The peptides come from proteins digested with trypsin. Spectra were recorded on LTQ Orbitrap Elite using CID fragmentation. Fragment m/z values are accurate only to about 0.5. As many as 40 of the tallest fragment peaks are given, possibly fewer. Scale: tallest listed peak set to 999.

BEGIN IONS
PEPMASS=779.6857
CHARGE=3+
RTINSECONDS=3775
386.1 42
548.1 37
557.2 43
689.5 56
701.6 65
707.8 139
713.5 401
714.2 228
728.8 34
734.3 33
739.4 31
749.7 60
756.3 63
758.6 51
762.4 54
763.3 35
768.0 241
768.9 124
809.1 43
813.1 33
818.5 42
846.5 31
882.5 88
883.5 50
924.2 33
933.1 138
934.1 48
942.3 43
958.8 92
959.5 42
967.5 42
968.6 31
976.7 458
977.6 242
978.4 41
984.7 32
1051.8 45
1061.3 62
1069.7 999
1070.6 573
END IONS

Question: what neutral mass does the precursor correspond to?
2336.035 Da, i.e. (m/z − 1.00728) × 3.

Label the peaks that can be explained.
386.1 b3, 713.5 y17^3, 728.8 y12^2, 734.3 y6, 809.1 y13^2, 882.5 y14^2, 933.1 y15^2, 976.7 y16^2, 1069.7 y17^2

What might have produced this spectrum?
AQWSTM(ox)C(cam)MLVELHTQSQDR (0.90); alternatively AQWSTMC(cam)M(ox)LVELHTQSQDR (0.05)
The site of the modification is ambiguous.